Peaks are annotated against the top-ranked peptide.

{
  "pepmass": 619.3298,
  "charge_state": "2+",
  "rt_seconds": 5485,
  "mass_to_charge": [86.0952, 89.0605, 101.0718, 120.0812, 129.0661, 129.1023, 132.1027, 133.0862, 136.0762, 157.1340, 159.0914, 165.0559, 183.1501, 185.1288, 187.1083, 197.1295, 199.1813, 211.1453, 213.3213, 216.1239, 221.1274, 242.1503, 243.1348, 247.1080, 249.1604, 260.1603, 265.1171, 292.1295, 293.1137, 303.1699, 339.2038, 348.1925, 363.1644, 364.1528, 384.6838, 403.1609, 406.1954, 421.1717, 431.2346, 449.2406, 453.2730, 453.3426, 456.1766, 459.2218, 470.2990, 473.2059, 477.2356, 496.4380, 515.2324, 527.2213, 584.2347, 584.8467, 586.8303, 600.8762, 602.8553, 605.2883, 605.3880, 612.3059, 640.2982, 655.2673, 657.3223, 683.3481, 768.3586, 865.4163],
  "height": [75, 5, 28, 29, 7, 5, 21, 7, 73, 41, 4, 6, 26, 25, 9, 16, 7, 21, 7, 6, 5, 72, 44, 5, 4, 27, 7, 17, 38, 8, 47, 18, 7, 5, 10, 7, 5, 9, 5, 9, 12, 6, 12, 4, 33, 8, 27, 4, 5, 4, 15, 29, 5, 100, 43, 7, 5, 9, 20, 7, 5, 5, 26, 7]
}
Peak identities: y1 +I at 132.1027, y2 +Q at 260.1603, y4 +PL at 470.2990, b2 +AL at 185.1288, b3 +Y at 348.1925, b4 +E at 477.2356, b5 +Y at 640.2982, b6 +Q at 768.3586, b7 +P at 865.4163, y2-H2O at 242.1503, y2-NH3 at 243.1348, y4-NH3 at 453.2730, b4-H2O at 459.2218, a2 at 157.1340, a4 at 449.2406, a5 at 612.3059, internal QPL at 339.2038, internal EYQ-H2O at 403.1609, internal LYE at 406.1954, internal EYQ at 421.1717, internal YEY at 456.1766, internal YEYQ at 584.2347, immonium L/I at 86.0952, immonium Q at 101.0718, immonium Y at 136.0762
Proposed peptide: ALYEYQPLQI
Probability correct: 0.99
Close rivals: n/a
Mods: none | Chemical formula: C59H88N12O17 | Calculated monoisotopic mass: 1236.6390 Da | Precursor mass error: +4.9 ppm | Explained intensity: 57% | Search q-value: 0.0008 | Taxon: Homo sapiens | Stretches of unproven order: A1-L2

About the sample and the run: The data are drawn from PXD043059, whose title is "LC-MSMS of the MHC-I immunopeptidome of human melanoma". Organism of origin: Homo sapiens. A protease was not used on the sample before the peptides were measured. Instrument of acquisition: orbitrap.